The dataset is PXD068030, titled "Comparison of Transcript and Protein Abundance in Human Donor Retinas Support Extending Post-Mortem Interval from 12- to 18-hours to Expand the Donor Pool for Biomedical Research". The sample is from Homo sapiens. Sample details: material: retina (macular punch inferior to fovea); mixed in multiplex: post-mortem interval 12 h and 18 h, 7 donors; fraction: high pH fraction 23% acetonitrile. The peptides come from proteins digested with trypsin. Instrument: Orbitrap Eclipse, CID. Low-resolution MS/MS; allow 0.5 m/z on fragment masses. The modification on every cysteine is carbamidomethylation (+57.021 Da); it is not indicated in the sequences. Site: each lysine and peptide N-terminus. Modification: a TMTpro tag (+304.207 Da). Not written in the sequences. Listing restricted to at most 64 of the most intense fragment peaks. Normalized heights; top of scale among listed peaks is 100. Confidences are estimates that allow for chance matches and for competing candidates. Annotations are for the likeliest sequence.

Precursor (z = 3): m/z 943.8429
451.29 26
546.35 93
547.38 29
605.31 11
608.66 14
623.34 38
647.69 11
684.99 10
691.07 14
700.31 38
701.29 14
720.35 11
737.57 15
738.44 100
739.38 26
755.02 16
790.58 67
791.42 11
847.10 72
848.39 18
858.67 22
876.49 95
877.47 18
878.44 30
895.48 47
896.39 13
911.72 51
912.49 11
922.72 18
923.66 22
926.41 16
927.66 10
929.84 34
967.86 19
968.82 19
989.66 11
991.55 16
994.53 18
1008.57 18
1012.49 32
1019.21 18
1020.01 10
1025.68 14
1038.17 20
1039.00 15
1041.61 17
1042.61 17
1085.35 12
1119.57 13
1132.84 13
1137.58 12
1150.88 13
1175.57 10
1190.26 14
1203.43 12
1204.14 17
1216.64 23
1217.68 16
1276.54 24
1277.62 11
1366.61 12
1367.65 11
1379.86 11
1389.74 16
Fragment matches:
738.44,y4
546.35,b3
847.10,b15++
790.58,b14++
911.72,b16++
895.48,y5
623.34,y3
878.44,y5-NH3
547.38,b3 M+1
739.38,y4 M+1
451.29,y1
1216.64,b11
1008.57,y6
991.55,y6-NH3
1217.68,b11 M+1
755.02,b13++
1190.26,b21++
1119.57,y7-H2O
896.39,y5 M+1
1132.84,b20++
1137.58,y7
1379.86,b12
605.31,y3-H2O
720.35,y4-H2O
Possible identities:
1) AAVPSGASTGIYEALELR(cit)DGDK [90%]
Chemical formula: C111[13C]14H203N27[15N]4O42 | Theoretical neutral mass: 2828.5053 Da | Cleavages seen: 12 of 21 | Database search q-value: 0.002 | Observed mass: 2828.507 Da | Order taken from the database: A1-V3, P4-I11